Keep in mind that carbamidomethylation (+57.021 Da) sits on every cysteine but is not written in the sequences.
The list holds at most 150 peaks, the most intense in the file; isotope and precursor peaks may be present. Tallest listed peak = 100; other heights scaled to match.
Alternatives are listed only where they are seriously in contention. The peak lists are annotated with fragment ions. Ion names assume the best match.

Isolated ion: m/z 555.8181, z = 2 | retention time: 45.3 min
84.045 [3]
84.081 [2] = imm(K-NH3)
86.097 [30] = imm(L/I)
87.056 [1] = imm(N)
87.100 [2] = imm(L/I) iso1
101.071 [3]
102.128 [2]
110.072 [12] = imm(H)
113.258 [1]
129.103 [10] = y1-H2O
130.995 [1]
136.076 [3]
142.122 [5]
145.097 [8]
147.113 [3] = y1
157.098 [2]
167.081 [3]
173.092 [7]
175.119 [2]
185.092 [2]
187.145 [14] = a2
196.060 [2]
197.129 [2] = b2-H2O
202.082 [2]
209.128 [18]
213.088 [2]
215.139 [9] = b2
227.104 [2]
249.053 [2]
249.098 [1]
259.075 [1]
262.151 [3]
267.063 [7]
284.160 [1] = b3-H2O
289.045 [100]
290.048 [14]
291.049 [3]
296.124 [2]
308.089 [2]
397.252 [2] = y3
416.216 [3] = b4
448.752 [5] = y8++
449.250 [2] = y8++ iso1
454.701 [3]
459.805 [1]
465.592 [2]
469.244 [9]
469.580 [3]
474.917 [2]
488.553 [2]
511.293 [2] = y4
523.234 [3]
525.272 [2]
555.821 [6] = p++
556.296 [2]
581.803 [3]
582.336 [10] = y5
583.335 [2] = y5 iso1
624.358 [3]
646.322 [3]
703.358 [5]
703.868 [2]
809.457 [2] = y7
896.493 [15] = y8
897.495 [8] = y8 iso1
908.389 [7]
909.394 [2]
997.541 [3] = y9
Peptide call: LTSNIANHLK [near certain]
Molecular formula: C48H83N15O15 | Calculated monoisotopic mass: 1109.6193 Da | Backbone bonds with an ion: 8 of 9 | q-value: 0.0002 | Precursor neutral mass: 1109.622 Da | Residues whose order the peaks leave open: H8-L9

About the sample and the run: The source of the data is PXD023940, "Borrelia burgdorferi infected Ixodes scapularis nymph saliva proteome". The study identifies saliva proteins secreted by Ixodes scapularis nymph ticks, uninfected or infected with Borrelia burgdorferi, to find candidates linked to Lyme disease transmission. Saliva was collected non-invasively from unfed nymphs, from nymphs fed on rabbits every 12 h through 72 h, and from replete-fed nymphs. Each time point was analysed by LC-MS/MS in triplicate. Recorded for this sample: organism: Ixodes scapularis; material: saliva. Protein cleavage by trypsin. The peptides were measured on Q Exactive.